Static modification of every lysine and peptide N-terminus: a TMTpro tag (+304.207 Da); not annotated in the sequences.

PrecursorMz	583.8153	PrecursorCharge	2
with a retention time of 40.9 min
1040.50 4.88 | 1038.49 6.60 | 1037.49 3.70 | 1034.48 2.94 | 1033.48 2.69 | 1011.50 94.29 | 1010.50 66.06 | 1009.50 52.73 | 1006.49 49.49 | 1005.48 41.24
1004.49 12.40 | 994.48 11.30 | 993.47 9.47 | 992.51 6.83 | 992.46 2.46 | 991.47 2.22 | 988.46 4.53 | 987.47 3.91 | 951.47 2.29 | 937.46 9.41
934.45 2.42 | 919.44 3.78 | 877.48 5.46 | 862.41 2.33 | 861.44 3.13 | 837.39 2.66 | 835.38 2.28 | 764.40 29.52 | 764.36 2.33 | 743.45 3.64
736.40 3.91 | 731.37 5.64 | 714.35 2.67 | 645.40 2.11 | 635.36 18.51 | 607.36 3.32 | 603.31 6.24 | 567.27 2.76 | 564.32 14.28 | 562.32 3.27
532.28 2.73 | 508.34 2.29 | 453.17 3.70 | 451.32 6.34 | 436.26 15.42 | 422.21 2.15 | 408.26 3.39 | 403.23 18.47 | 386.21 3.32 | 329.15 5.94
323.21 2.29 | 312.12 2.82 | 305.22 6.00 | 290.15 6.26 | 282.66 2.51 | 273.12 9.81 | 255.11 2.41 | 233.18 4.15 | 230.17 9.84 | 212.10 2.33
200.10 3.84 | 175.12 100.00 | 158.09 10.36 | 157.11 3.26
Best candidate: MQAEIDR
Match confidence: almost certain
Modifications: only the fixed ones | Formula: C42[13C]7H84N12[15N]2O16S | Theoretical neutral mass: 1165.6086 Da | Mass error: +6.4 ppm | Explained intensity: 38% | Bonds covered: 6 of 6 | Species: Mus musculus | Neutral mass: 1165.616 Da
Labelled peaks: 157.11 y1-H2O; 158.09 y1-NH3; 175.12 y1; 273.12 y2-NH3; 290.15 y2; 305.22 tag ion; 329.15 int QAE; 386.21 y3-NH3; 403.23 y3; 408.26 a1; 436.26 b1; 532.28 y4; 564.32 b2; 603.31 y5; 607.36 a3; 635.36 b3; 714.35 y6-NH3; 731.37 y6; 736.40 a4; 764.40 b4; 877.48 b5; 992.51 b6

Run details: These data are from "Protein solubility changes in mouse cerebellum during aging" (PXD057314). organism=Mus musculus. Experimental condition: run type: fraction series; material: cerebellum; fraction: 42. Digestion was done with trypsin. Which instrument and fragmentation? Orbitrap Exploris 480 and HCD.